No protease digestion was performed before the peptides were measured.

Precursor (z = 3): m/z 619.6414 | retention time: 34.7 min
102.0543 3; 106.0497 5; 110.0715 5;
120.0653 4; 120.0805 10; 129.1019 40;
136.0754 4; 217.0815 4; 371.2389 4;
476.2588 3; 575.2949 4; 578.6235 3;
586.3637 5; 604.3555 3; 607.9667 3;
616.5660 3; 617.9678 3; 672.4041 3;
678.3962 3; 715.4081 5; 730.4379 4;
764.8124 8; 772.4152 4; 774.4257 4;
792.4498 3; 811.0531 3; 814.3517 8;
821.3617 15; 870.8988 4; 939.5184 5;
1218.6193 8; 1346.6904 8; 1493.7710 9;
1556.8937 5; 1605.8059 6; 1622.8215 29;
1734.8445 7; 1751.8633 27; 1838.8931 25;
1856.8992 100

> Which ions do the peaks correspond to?
102.05 -> immonium E, 106.05 -> y1, 110.07 -> immonium H, 120.08 -> immonium F, 136.08 -> immonium Y, 217.08 -> y2-H2O, 476.26 -> b4, 604.36 -> b5, 1218.62 -> b10, 1493.77 -> b12, 1605.81 -> b13-NH3, 1622.82 -> b13, 1734.84 -> b14-NH3, 1751.86 -> b14, 1856.90 -> p

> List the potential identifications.
1) GRVYKCLFNHKFEES 99%

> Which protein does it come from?
Golgi apparatus protein 1 (GLG1, A0AAA9SE43), residues 366 to 380.